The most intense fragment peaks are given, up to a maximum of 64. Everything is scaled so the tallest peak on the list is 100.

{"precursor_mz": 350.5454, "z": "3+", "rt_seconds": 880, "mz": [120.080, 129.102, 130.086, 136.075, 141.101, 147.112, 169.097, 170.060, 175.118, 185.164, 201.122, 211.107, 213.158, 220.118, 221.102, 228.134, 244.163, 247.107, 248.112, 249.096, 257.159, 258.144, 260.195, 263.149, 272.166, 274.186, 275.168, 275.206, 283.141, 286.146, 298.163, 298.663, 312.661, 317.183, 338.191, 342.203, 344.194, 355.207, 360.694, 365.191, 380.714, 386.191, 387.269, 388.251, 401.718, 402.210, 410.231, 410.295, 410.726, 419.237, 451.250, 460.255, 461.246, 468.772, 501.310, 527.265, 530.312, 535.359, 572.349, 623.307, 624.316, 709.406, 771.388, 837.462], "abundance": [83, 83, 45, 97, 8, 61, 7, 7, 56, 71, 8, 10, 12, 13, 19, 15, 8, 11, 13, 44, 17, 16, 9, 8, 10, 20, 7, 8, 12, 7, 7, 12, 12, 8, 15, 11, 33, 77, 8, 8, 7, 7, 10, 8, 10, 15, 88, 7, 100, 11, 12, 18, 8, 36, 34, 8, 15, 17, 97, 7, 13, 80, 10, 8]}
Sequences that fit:
- LVQHANIVR [high, 99%]
Calculated monoisotopic mass: 1048.6142 Da; Precursor error: +0.2 ppm; Backbone bonds with an ion: 8 of 8; Source protein: SNF-related serine/threonine-protein kinase (CELE_ZK524.4, G5EFV2); Protein positions: 80-88; Observed mass: 1048.614 Da; Order taken from the database: none
Peak labels: y1 = 175.118; a2 = 185.164; b2 = 213.158; VQ internal = 228.134; y2-NH3 = 257.159; y2 = 274.186; y6^2 = 355.207; VQH internal = 365.191; y3 = 387.269; y7-NH3^2 = 410.726; y7^2 = 419.237; y8-NH3^2 = 460.255; b4-NH3 = 461.246; y8^2 = 468.772; y4 = 501.310; y5 = 572.349; y6 = 709.406; y7 = 837.462

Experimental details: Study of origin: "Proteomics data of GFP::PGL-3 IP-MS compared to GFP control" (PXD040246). This sample is of Caenorhabditis elegans origin. Conditions of this sample: material: embryos; treatment: heat stress (26 °C); extract: GFP-Trap immunoprecipitation. Enzymatic digestion was performed using trypsin. Mass spectrometer: Orbitrap Exploris 480. Fragmentation method: HCD.